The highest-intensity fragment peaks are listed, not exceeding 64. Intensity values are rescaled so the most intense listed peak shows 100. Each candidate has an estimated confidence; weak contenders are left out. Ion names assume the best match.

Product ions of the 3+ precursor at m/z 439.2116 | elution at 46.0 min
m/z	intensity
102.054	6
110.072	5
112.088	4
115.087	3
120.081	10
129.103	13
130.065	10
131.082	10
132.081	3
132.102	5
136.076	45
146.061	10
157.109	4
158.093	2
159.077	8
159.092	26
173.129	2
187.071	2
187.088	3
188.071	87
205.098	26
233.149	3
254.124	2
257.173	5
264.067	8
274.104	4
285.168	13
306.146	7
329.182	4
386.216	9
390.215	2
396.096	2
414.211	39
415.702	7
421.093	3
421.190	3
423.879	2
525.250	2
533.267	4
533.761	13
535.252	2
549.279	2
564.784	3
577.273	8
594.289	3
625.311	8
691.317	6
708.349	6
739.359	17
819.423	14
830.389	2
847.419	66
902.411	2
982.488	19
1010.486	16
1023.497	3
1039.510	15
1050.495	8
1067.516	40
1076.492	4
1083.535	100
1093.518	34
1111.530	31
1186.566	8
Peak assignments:
* 205.098 = y1 +W
* 306.146 = y2 +T
* 625.311 = y4 +RY
* 739.359 = y5 +N
* 902.411 = y6 +Y
* 285.168 = b3 +RGA
* 414.211 = b4 +E
* 577.273 = b5 +Y
* 691.317 = b6 +N
* 847.419 = b7 +R
* 1010.486 = b8 +Y
* 1111.530 = b9 +T
* 187.088 = y1-H2O
* 830.389 = b7-NH3
* 415.702 = b7-NH3++
* 1093.518 = b9-H2O
* 257.173 = a3
* 386.216 = a4
* 549.279 = a5
* 819.423 = a7
* 982.488 = a8
* 1083.535 = a9
* 102.054 = immonium E
* 112.088 = immonium R-NH3
* 136.076 = immonium Y
* 159.092 = immonium W
Peptide matches:
1. RGAEYNRYTW: 99%
PTMs: none | Mass error: +1.8 ppm | Explained intensity: 62% | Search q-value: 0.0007 | Measured neutral mass: 1314.613 Da | Residues whose order the peaks leave open: R1-A3

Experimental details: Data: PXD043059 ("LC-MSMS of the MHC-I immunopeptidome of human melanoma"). The sample under study is from Homo sapiens. The sample: extract: MHC class I immunoprecipitated peptides. The peptides were measured without protease digestion. Spectra from orbitrap.